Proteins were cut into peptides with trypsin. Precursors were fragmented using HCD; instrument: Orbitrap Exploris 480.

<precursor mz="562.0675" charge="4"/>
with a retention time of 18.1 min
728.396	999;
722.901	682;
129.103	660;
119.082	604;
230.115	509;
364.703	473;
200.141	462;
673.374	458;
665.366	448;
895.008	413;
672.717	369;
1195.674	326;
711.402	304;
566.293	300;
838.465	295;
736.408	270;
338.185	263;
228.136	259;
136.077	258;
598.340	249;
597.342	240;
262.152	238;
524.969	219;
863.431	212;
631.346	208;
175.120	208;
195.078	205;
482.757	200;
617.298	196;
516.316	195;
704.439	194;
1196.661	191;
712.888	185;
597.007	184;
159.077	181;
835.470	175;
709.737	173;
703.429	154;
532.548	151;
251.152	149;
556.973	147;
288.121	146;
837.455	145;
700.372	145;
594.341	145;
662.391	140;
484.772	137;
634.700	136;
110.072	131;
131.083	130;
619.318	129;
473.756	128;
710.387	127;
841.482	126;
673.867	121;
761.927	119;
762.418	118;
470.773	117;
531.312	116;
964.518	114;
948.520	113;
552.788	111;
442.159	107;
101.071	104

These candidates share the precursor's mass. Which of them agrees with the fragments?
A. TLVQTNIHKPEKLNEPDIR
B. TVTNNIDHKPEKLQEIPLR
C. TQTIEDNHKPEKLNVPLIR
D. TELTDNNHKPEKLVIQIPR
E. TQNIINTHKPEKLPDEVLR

E, i.e. TQNIINTHKPEKLPDEVLR. Matched b and y fragment ions: 2 for A, 1 for B, 3 for C, 2 for D and 15 for E.

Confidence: 99%
Annotation: 101.07 -> immonium Q, 110.07 -> immonium H, 175.12 -> y(1), 230.12 -> b(2), 364.70 -> y(6)++, 516.32 -> y(4), 597.01 -> y(15)+++, 597.34 -> y(15)+++ 13C, 598.34 -> y(10)++, 631.35 -> y(5), 634.70 -> y(16)+++, 662.39 -> y(11)++, 672.72 -> y(17)+++, 710.39 -> y(6)-H2O, 728.40 -> y(6), 838.47 -> y(14)++, 841.48 -> y(7), 895.01 -> y(15)++, 1195.67 -> y(10)
Probable second peptide in the scan: DGDTAVIDYR (2+), giving 338.19 -> y(2), 566.29 -> y(4), 665.37 -> y(5), 736.41 -> y(6), 837.46 -> y(7)